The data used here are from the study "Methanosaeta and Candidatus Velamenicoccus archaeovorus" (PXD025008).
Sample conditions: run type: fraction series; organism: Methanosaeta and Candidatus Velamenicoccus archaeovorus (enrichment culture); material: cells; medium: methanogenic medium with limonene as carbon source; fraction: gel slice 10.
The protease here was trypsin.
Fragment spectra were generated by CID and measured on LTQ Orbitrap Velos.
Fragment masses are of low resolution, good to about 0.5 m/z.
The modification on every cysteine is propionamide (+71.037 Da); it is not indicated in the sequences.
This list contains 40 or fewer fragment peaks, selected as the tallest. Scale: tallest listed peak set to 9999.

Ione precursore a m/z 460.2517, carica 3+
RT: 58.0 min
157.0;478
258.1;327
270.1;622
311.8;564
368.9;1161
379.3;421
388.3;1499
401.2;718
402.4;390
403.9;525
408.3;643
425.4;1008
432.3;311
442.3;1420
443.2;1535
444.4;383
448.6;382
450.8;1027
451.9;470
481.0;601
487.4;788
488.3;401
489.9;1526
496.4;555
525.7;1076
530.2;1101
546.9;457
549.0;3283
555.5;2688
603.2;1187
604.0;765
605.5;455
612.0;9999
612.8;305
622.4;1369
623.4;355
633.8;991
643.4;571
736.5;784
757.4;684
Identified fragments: 388.3 (y3), 622.4 (y5), 311.8 (y5^2+), 736.5 (y6), 368.9 (y6^2+), 425.4 (y7^2+), 489.9 (y8^2+), 555.5 (y9^2+), 612.0 (y10^2+), 157.0 (b2), 270.1 (b3), 401.2 (b4), 530.2 (b5), 643.4 (b6), 757.4 (b7), 379.3 (b7^2+), 496.4 (b9^2+), 258.1 (y2-NH3), 442.3 (y4-NH3), 605.5 (y5-NH3), 623.4 (y5 isotope)
Leading candidate: GVLMEINYALQK
Reliability: 99%
Mods: none | Formula: C62H103N15O18S | Theoretical neutral mass: 1377.7326 Da | Stretches of unproven order: G1-V2, Y8-A9, L10-K12